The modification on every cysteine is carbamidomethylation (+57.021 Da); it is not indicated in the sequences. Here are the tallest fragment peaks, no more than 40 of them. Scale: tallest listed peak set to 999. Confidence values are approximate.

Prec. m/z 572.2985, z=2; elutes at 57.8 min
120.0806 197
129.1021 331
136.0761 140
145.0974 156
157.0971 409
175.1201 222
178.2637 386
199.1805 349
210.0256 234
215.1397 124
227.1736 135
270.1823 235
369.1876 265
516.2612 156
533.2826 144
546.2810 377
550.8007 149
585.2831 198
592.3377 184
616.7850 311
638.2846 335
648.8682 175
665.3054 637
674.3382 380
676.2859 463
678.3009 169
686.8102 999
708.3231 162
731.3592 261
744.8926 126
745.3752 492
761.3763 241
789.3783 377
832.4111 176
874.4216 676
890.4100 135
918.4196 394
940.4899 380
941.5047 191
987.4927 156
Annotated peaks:
ion	m/z
y1 +R	175.1201
y4 +SHF	546.2810
y5 +Q	674.3382
y6 +A	745.3752
y7 +E	874.4216
y8 +L	987.4927
b1 +(carb)-L	157.0971
b2 +L	270.1823
a1	129.1021
imm(F)	120.0806
Match: (carb)-LLEAQSHFR
Estimated probability: 0.85
Not ruled out: none
Elemental formula: C50H78N16O15
Error: -0.7 ppm
Matched intensity: 30%
Cleavages seen: 6 of 8
Protein: Spectrin alpha chain, non-erythrocytic 1 (Sptan1, P16546)
Species: Mus musculus
Stretches of unproven order: S6-F8

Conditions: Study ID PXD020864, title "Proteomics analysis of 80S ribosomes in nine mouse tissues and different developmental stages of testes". Sample origin: Mus musculus. Recorded for this sample: material: brain; time: adult; extract: 80S ribosome (monosome) proteins. Protein digestion was performed with trypsin. Precursors were fragmented using HCD; instrument: Orbitrap Fusion Lumos.